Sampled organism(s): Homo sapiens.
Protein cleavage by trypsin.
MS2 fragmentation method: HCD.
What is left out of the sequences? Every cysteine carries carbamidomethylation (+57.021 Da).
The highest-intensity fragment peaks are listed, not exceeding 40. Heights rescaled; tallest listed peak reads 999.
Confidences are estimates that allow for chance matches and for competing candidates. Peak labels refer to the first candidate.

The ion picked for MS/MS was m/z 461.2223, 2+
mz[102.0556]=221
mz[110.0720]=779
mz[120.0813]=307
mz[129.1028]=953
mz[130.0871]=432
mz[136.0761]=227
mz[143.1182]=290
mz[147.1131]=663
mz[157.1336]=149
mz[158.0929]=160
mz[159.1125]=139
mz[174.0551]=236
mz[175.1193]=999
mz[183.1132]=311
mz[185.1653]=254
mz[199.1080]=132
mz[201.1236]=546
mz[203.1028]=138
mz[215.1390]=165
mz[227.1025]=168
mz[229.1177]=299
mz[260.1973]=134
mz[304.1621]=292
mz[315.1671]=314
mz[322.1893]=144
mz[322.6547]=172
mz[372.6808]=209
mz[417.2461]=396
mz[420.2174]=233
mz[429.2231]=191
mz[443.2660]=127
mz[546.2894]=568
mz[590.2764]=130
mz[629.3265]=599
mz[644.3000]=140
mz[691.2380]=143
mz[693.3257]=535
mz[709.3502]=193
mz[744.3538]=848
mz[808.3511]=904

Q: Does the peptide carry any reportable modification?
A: Yes, the following: oxidation on M3.

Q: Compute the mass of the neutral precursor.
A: Using (m/z − 1.00728) × 2, the mass is 920.430 Da.

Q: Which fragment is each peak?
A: 175.1193 (y1); 304.1621 (y2); 417.2461 (y3); 546.2894 (y4); 693.3257 (y5); 808.3511 (y6); 229.1177 (b2); 158.0929 (y1-NH3); 629.3265 (y5-CH4SO); 744.3538 (y6-CH4SO); 201.1236 (a2); 429.2231 (prec-CH4SO^2+); 102.0556 (immonium E)

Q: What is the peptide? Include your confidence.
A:
  LDM(+15.99)EIER | high, 99%

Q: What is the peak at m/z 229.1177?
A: The ion b2 gives the peak at m/z 229.1177; it corresponds to the first 2 residues (LD), charge 1+.